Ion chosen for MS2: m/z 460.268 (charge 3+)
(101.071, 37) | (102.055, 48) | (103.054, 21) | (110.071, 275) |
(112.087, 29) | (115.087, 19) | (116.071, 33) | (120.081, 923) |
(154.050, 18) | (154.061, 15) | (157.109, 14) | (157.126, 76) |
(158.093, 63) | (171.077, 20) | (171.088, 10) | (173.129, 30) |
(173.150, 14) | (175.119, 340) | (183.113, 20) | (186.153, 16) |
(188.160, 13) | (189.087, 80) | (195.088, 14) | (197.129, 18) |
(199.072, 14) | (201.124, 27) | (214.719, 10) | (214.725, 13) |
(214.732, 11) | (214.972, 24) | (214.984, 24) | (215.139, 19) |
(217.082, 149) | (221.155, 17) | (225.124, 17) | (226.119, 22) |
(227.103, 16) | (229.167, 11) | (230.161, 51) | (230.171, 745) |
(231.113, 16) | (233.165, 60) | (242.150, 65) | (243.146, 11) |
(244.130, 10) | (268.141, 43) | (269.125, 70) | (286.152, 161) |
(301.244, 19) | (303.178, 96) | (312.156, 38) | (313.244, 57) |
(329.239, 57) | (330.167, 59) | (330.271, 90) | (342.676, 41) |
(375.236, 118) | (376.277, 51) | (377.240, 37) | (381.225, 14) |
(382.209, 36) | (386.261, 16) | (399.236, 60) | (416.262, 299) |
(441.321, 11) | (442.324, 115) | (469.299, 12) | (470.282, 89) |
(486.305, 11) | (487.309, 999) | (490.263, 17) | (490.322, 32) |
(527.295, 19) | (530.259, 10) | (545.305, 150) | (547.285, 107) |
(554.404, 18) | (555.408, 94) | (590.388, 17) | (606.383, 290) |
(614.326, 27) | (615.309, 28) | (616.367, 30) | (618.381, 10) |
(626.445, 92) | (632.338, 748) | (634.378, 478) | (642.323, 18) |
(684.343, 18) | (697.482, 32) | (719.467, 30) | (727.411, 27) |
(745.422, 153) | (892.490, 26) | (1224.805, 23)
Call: K[+229.1629]EFLSELQR
Est. probability: 95%
PTMs: a TMT 6/10/11-plex tag on K1 | Formula: C59[13C]4H104N15[15N]O18 | Monoisotopic mass: 1377.7819 Da | Share of listed intensity explained: 75% | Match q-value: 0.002 | Order taken from the database: K1-E2
Assigned peaks:
ion	m/z
imm Q	101.07
imm E	102.06
imm R-NH3	112.09
imm F	120.08
y1-H2O	157.11
y1-NH3	158.09
LS-CO internal	173.13
y1	175.12
LS-H2O internal	183.11
SE-CO internal	189.09
SE-H2O internal	199.07
LS internal	201.12
SE internal	217.08
whole tag	230.17
LQ internal	242.15
y2-NH3	286.15
y2	303.18
LSE-H2O internal	312.16
LSE internal	330.17
a1	330.27
y3-NH3	399.24
y3	416.26
b2-H2O	469.30
b2-NH3	470.28
b2	487.31
y4-H2O	527.30
y4	545.31
a3	606.38
y5-H2O	614.33
y5-NH3	615.31
b3-H2O	616.37
y5	632.34
b3	634.38
y6-H2O	727.41
y6	745.42
y7	892.49

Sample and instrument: Taxonomy: Homo sapiens. Sample details: strain: iPSC line with NKX2-1 GFP and SFTPC tdTomato reporters; material: iPSC-derived alveolar epithelial type 2 cells; genotype: doxycycline-inducible KRAS G12D in AAVS1; extract: whole proteome; tmt mix: doxycycline vs vehicle. The proteins had been digested by trypsin. Analysis was carried out on Q Exactive HF-X. Fragment peaks have been charge-reduced to 1+ wherever their charge could be determined.